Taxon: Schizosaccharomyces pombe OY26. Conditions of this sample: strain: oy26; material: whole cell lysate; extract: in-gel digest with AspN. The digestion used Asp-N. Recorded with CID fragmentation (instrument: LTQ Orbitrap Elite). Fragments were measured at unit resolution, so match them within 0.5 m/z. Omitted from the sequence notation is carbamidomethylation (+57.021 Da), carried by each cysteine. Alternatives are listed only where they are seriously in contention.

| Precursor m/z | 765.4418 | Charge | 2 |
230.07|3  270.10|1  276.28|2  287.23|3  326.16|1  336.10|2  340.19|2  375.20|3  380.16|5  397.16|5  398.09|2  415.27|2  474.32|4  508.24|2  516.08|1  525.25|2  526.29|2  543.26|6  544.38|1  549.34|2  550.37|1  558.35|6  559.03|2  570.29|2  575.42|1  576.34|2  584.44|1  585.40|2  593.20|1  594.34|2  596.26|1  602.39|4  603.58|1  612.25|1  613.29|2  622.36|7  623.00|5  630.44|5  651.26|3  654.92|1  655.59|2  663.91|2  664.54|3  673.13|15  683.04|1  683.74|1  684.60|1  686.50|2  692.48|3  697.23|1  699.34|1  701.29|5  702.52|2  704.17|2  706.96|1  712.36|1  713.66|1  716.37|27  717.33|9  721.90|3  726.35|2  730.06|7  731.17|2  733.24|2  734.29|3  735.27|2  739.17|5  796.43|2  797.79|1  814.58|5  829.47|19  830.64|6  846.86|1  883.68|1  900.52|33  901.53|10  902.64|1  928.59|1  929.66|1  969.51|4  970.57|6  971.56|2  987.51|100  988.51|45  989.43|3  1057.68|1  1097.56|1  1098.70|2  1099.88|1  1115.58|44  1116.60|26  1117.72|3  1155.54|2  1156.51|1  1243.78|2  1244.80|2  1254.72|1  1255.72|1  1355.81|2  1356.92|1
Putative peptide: ANTKKSAINQVVTR 99%
Monoisotopic mass: 1528.8685 Da; Share of listed intensity explained: 75%; Bonds covered: 10 of 13; Taxon: Schizosaccharomyces pombe; Stretches of unproven order: N9-Q10, V12-R14
Ions assigned:
mz,ion
287.23,b3+
375.20,y3+
397.16,b4-H2O+
474.32,y4+
525.25,b5-H2O+
526.29,b5-NH3+
543.26,b5+
544.38,b5+ isotope
558.35,y10++
622.36,y11++
630.44,b6+
673.13,y12++
701.29,b7+
716.37,y6+
717.33,y6+ isotope
730.06,y13++
814.58,b8+
829.47,y7+
830.64,y7+ isotope
900.52,y8+
901.53,y8+ isotope
969.51,y9-H2O+
970.57,y9-NH3+
971.56,y9-NH3+ isotope
987.51,y9+
988.51,y9+ isotope
1115.58,y10+
1116.60,y10+ isotope
1243.78,y11+
1244.80,y11+ isotope